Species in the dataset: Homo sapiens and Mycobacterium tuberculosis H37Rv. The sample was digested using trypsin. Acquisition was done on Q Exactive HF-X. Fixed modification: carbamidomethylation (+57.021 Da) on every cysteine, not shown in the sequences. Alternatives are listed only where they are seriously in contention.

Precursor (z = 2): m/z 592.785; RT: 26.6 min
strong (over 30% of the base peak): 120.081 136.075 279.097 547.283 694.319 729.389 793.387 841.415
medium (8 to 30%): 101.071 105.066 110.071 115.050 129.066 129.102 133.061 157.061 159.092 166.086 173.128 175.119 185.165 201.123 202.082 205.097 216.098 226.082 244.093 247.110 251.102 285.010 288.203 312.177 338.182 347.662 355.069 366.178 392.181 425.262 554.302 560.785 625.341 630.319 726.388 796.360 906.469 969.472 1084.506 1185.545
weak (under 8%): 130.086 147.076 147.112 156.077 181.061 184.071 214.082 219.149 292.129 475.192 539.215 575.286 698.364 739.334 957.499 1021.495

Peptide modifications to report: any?
Yes, oxidation on M5.

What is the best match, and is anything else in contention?
YDIVM(ox)PTSSR
Reliability: very high, 99%

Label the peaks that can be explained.
| m/z | ion |
|---|---|
| 136.075 | Imm-Y |
| 175.119 | y(1) |
| 251.102 | a(2) |
| 279.097 | b(2) |
| 347.662 | y(6)^2 |
| 392.181 | b(3) |
| 547.283 | y(5) |
| 560.785 | parent-64^2 |
| 630.319 | y(6)-64 |
| 694.319 | y(6) |
| 729.389 | y(7)-64 |
| 793.387 | y(7) |
| 906.469 | y(8) |
| 957.499 | y(9)-64 |
| 1021.495 | y(9) |
Further peaks fit a co-eluting peptide: GGSSGFVTDQDTAELHR (3+), giving b(2) 115.050, b(3) 202.082, y(2) 312.177, y(3) 425.262, y(4) 554.302, y(5) 625.341, y(6) 726.388, y(7) 841.415, y(8) 969.472, y(9) 1084.506, y(10) 1185.545